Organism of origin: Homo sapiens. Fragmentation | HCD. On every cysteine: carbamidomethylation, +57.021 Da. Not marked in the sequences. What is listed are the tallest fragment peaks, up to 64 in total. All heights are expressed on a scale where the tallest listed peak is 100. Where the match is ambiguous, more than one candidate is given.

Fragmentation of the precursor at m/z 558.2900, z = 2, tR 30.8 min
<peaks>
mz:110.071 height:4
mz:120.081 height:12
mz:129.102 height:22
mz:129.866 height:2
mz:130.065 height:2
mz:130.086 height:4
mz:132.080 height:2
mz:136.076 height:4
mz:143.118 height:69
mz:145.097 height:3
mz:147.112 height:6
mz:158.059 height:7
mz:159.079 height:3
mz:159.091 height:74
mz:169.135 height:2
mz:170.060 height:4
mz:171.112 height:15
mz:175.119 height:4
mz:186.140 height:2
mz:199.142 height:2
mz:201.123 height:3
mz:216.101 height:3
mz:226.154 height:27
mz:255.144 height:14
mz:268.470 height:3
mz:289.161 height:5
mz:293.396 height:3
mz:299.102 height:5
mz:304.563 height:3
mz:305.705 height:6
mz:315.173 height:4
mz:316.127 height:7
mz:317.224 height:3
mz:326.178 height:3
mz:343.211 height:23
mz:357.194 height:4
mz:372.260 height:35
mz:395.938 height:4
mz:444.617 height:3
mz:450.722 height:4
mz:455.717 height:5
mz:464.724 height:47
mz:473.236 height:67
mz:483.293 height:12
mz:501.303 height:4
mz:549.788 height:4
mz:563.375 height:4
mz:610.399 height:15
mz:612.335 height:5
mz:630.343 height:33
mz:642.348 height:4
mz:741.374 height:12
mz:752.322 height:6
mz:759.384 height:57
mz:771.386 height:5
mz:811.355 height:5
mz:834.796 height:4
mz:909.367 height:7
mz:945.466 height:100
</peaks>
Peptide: GIWEEEPKK
Probability correct: 99%
Other candidates: n/a
Chemical formula: C51H78N12O16
Calculated monoisotopic mass: 1114.5659 Da
Matched intensity: 75%
Taxon: Homo sapiens
Precursor neutral mass: 1114.565 Da
Residues whose order the peaks leave open: G1-I2, P7-K8
What each peak is: y7 (945.47), imm(W) (159.09), a2 (143.12), y7^2 (473.24), y6 (759.38), y7-NH3^2 (464.72), y3 (372.26), y5 (630.34), int PK (226.15), y1-H2O (129.10), b2 (171.11), y6-H2O (741.37), y4-H2O (483.29), int WE (316.13), y1 (147.11), y5-H2O (612.34), y4 (501.30), y1-NH3 (130.09), b3 (357.19)